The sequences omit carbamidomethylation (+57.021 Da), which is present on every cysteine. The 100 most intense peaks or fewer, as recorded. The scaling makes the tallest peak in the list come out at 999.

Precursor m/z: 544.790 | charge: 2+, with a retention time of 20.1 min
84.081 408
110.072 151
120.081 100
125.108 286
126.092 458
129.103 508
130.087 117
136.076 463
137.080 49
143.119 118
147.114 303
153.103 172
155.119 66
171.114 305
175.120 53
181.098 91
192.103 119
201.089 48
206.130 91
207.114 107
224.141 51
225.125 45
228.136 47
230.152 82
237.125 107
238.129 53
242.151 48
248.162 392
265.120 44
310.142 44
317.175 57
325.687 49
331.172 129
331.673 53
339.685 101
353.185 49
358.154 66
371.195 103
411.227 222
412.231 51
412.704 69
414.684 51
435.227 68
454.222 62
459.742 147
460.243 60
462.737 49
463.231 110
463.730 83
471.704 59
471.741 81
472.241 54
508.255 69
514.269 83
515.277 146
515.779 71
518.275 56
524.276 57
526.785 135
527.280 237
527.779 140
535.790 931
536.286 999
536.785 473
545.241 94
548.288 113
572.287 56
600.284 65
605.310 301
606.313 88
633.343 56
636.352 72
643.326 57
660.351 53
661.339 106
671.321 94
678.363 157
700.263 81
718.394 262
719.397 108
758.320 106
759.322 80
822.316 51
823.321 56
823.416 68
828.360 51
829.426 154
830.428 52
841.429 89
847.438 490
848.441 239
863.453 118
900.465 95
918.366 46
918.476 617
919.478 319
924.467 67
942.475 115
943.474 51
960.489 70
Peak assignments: 147.114: y1 +K; 248.162: y2 +T; 411.227: y3 +Y; 548.288: y4 +H; 605.310: y5 +G; 718.394: y6 +I; 847.438: y7 +E; 918.476: y8 +A; 459.742: y8^2; 171.114: b1 +(ac)-K; 242.151: b2 +A; 371.195: b3 +E; 678.363: b6 +IGH; 339.685: b6^2; 841.429: b7 +Y; 942.475: b8 +T; 471.741: b8^2; 129.103: y1-H2O; 130.087: y1-NH3; 230.152: y2-H2O; 829.426: y7-H2O; 900.465: y8-H2O; 224.141: b2-H2O; 225.125: b2-NH3; 353.185: b3-H2O; 524.276: b5-NH3; 660.351: b6-H2O; 661.339: b6-NH3; 331.172: b6-NH3^2; 823.416: b7-H2O; 412.704: b7-NH3^2; 924.467: b8-H2O; 462.737: b8-H2O^2; 463.231: b8-NH3^2; 143.119: a1; 535.790: precursor-H2O^2; 536.286: precursor-NH3^2; 201.089: int. AE; 237.125: int. YT-CO; 265.120: int. YT; 358.154: int. GHY; 84.081: Imm-K-NH3; 110.072: Imm-H; 136.076: Imm-Y; 137.080: Imm-Y+i; 331.673: b6-NH3^2+i; 412.231: y3+i; 460.243: y8^2+i; 463.730: b8-NH3^2+i; 472.241: b8^2+i; 536.785: precursor-NH3^2+i; 606.313: y5+i; 719.397: y6+i; 830.428: y7-H2O+i; 848.441: y7+i; 919.478: y8+i; 943.474: b8+i
Putative peptide: (ac)-KAEIGHYTK
Match confidence: fairly high
Calculated monoisotopic mass: 1087.5662 Da; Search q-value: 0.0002; Order taken from the database: none

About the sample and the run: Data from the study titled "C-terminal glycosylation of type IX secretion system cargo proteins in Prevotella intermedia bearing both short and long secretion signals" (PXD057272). This sample is of Prevotella intermedia ATCC 25611 = DSM 20706 origin. Sample details: strain: ATCC 25611; medium: brain-heart infusion and tryptic soy broth with hemin, vitamin K and cysteine; time: 24 h growth. enzyme=trypsin. Mass spectrometer: Orbitrap Fusion Lumos.